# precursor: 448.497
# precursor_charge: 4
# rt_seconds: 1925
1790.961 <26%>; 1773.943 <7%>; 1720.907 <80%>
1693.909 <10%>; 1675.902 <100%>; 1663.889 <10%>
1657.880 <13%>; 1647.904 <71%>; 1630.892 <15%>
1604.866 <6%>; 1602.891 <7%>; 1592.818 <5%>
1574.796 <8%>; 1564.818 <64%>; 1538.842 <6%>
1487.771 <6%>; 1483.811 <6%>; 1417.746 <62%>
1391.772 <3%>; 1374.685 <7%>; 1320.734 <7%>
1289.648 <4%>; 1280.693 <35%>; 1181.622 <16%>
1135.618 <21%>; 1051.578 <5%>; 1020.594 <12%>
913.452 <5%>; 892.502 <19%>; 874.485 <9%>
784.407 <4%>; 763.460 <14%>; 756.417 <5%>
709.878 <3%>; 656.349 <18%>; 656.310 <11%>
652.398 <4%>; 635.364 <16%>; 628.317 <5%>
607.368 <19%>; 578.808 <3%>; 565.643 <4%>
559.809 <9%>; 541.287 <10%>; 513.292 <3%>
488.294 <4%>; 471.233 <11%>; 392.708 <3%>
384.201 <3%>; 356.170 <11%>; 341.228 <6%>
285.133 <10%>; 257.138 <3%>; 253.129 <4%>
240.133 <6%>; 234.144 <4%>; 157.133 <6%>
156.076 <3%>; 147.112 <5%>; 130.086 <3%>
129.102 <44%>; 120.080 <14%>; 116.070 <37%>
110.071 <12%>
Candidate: ALRFFKEKDGKAFHP
P(correct): 99%
Could also be: none found
PTMs: none; Calculated mass: 1789.9628 Da; Matched intensity: 48%; Bonds covered: 11 of 14; Precursor neutral mass: 1789.959 Da; Order not fixed by the main ion series: A1-R3, G10-K11
Fragment annotation: imm H = 110.071, y1 = 116.070, imm F = 120.080, a2 = 157.133, y2 = 253.129, b3 = 341.228, internal-AFH = 356.170, y4 = 471.233, b4 = 488.294, y10++ = 578.808, a5 = 607.368, b5 = 635.364, y6 = 656.349, b6 = 763.460, b7-H2O = 874.485, b7 = 892.502, b8 = 1020.594, b9 = 1135.618, b11 = 1320.734, b12 = 1391.772, b13 = 1538.842, a14 = 1647.904, b14-H2O = 1657.880, b14 = 1675.902, precursor = 1790.961
Likely co-fragmented peptide: AGVFHVEKNGRYSISK [z=4] - y1 = 147.112, y2 = 234.144, y10 = 1181.622, y11 = 1280.693, y12 = 1417.746, y13 = 1564.818, y14 = 1663.889, y15 = 1720.907

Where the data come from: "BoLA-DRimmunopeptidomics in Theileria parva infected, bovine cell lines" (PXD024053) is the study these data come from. The origin of the sample is Bos taurus. The peptides were measured without protease digestion.